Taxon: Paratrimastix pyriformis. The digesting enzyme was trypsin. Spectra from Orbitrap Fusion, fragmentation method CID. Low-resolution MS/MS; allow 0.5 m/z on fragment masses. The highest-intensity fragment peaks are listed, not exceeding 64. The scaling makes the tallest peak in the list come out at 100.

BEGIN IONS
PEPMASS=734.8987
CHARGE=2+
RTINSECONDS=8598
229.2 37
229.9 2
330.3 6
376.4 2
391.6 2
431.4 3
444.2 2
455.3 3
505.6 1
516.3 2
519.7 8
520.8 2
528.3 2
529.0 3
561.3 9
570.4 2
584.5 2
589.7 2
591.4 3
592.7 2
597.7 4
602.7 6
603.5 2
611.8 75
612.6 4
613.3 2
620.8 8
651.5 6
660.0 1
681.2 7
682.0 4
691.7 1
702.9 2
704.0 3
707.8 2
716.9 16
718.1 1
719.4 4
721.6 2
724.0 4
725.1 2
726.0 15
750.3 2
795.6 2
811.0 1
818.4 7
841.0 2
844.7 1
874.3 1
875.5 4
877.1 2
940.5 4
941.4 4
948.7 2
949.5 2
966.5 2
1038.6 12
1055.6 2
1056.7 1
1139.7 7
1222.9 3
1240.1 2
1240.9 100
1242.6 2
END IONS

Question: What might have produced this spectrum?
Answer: (+229.16)-VDFQVGYTTPL (confidence 99%)

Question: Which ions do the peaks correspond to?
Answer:
229.2 → y2
330.3 → y3
431.4 → y4
591.4 → b3
651.5 → y6
719.4 → b4
726.0 → prec-18^2+
875.5 → b6
1038.6 → b7
1139.7 → b8
1240.9 → b9

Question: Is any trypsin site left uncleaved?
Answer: Missed sites: 0.

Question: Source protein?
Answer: Dolichyl-diphosphooligosaccharide--protein glycosyltransferase subunit 1 (PAPYR_1777, A0ABQ8UTC9), residues 361 to 371.

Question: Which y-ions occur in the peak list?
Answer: y2, y3, y4 and y6.

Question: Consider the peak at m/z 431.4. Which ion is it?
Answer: m/z 431.4 is due to y4, that is, the last 4 residues (TTPL), charge 1+.